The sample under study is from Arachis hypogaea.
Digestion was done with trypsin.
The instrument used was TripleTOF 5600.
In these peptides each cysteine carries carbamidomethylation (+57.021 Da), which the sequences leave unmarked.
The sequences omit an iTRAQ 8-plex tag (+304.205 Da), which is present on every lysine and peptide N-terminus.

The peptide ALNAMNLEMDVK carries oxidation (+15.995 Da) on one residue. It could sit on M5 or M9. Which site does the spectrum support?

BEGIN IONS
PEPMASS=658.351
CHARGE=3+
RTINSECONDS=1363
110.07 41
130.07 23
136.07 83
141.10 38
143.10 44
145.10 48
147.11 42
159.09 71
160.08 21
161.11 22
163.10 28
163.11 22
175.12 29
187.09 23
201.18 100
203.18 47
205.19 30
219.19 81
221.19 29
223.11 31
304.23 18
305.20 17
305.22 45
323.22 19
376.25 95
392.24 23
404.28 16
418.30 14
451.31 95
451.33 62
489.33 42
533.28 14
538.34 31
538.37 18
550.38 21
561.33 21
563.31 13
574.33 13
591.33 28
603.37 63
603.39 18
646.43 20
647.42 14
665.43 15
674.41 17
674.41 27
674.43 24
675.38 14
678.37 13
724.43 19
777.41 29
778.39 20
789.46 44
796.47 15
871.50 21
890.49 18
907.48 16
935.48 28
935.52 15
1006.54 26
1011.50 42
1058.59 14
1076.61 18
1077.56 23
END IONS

Modified at M5: ALNAM(ox)NLEMDVK. Putting the modification on M5 matches y4 at 796.47 and b6 at 935.48; putting it on M9 does not.

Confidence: 98%
Fragment matches:
y1 451.31
y2 550.38
y4 796.47
b1 376.25
b2 489.33
b3 603.37
b4 674.41
b6 935.48
y5-18 907.48